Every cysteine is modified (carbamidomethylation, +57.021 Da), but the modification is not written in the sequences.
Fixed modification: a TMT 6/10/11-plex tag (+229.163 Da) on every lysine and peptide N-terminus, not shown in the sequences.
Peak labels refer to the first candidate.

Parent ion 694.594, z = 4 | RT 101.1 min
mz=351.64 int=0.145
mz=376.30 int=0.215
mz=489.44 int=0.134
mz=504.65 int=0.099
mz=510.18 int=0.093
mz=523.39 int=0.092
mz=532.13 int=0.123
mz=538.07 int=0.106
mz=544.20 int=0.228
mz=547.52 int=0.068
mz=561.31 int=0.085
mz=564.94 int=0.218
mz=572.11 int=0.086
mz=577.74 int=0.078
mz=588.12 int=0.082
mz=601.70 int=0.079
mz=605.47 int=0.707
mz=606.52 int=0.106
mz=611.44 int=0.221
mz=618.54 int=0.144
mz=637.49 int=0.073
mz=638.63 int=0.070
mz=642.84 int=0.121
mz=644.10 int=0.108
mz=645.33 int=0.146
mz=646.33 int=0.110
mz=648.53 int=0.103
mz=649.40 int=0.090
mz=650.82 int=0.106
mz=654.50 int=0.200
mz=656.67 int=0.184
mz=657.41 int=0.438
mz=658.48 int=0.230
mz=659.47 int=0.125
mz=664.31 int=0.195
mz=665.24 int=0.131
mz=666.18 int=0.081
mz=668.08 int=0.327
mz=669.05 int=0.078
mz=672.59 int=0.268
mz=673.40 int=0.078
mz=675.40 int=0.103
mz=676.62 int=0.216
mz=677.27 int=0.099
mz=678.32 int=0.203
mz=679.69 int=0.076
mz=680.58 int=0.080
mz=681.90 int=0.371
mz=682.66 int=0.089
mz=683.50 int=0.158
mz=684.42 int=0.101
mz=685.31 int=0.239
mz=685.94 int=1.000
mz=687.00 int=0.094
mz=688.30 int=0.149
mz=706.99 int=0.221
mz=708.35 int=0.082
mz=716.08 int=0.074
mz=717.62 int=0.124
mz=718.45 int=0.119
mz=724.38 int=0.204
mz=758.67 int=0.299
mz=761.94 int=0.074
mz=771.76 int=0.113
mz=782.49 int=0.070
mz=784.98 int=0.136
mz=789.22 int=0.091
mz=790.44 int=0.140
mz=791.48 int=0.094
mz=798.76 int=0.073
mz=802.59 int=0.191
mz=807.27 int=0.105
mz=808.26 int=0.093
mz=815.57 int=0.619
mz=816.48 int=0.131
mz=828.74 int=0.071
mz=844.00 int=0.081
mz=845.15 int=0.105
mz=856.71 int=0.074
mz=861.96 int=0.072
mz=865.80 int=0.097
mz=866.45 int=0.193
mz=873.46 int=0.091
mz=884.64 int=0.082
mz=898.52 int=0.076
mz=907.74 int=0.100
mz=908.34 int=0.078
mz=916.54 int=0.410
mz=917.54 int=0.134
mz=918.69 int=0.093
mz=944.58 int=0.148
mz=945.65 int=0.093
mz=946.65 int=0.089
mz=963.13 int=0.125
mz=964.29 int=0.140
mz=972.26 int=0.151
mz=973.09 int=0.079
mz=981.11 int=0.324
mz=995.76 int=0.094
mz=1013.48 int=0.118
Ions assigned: 657.41 -> y6; 916.54 -> y16++; 981.11 -> y17++; 605.47 -> b3; 944.58 -> b6; 758.67 -> y13++ or b18+++; 815.57 -> b5 or y14++; 606.52 -> b3 M+1; 658.48 -> y6 M+1; 945.65 -> b6 M+1
Possible peptides:
  DFLPLETTNNNNNHHQPGAWAR: very high
Modifications: only the fixed ones
Monoisotopic mass: 2774.3476 Da
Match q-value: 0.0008
Protein match: Terminal nucleotidyltransferase 4B (TENT4B, Q8NDF8)
Location: 20-41
Neutral mass: 2774.347 Da
Residues whose order the peaks leave open: D1-L3, P4-L5, T7-Q16, P17-R22

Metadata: In terms of species, the sample is from Homo sapiens. The protein sample was treated with trypsin for digestion. Instrument used: Orbitrap Fusion Lumos. Fragmentation used: CID. MS2 resolution: low (0.5 m/z tolerance).